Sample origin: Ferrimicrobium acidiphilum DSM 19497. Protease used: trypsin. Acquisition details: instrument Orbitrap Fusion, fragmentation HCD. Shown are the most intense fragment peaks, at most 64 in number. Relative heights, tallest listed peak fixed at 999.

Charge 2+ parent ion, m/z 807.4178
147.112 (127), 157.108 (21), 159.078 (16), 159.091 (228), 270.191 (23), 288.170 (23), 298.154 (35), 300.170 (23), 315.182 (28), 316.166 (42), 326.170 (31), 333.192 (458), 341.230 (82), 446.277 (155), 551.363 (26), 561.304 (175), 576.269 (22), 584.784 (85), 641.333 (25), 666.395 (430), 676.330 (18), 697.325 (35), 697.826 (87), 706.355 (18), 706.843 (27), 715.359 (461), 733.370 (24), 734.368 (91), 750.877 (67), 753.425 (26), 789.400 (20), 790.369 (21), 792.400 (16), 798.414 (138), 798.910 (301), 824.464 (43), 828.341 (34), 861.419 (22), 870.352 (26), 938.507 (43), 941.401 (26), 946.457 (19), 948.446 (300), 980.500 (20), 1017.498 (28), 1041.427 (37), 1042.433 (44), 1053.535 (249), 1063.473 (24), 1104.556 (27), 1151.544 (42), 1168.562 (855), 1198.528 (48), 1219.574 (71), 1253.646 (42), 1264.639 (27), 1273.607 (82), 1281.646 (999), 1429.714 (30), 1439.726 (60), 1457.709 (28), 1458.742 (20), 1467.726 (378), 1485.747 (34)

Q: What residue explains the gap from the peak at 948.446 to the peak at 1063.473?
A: Delta = 115.027; match: aspartate (D) (residue mass 115.027).

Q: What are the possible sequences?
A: RIAPLDSANDDIWK
Estimated confidence: 99%
Alternatives: -

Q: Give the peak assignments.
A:
147.112	y1
159.078	internal-SA
159.091	Imm-W
270.191	b2
300.170	internal-IW
315.182	y2-H2O
316.166	y2-NH3
326.170	internal-PLD
333.192	y2
341.230	b3
446.277	y3
551.363	b5
561.304	y4
576.269	b11-NH3(2+)
584.784	b11(2+)
641.333	b12(2+)
666.395	b6
676.330	y5
734.368	b13(2+)
753.425	b7
790.369	y6
798.414	parent-H2O(2+)
798.910	parent-NH3(2+)
824.464	b8
861.419	y7
938.507	b9
948.446	y8
1053.535	b10
1063.473	y9
1151.544	b11-NH3
1168.562	b11
1253.646	a12
1273.607	y11
1281.646	b12
1439.726	y13-H2O
1467.726	b13

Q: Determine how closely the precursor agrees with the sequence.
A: The error is +0.1 ppm relative to the theoretical m/z of 807.4177.

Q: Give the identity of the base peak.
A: m/z 1281.646 = b12; the first 12 residues (RIAPLDSANDDI), charge 1+.

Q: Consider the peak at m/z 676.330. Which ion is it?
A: The ion y5 gives the peak at m/z 676.330; it corresponds to the last 5 residues (DDIWK), charge 1+.

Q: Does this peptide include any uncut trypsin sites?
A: Missed sites: 1, after R1.